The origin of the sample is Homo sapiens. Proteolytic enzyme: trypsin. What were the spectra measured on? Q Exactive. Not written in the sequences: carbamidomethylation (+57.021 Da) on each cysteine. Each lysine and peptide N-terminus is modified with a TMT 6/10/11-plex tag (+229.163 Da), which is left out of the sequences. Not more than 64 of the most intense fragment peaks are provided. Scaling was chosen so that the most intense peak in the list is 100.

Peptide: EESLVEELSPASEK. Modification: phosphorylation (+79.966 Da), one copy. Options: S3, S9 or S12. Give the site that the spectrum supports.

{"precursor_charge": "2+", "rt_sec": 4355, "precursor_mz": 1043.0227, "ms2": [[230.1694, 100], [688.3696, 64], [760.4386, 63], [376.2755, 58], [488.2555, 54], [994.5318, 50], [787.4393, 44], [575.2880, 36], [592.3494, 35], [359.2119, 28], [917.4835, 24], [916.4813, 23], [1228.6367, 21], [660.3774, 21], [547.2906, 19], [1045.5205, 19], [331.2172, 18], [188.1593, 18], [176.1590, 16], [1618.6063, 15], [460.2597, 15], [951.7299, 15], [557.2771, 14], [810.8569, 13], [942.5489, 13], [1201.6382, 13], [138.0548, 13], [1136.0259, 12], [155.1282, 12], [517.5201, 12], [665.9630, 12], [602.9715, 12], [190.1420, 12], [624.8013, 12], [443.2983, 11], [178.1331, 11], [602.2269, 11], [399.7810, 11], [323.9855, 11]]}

Modification at S9 explains y3+ at 592.3494 and y5+ at 760.4386; modification at S12 does not. Agreement with b3+ at 575.2880, b4+ at 688.3696 and b5+ at 787.4393 is found for S9 but not for S3. The site of modification is S9; the peptide is EESLVEELS[Phospho]PASEK.

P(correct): 99%
Annotation:
tag ion	230.1694
a1+	331.2172
b1+	359.2119
y1+	376.2755
a2+	460.2597
b2+	488.2555
a3+	547.2906
b3-H2O+	557.2771
b3+	575.2880
y3+	592.3494
a4+	660.3774
b4+	688.3696
y5+	760.4386
b5+	787.4393
b6+	916.4813
b6+ 13C	917.4835
y7-H3PO4+	942.5489
b7+	1045.5205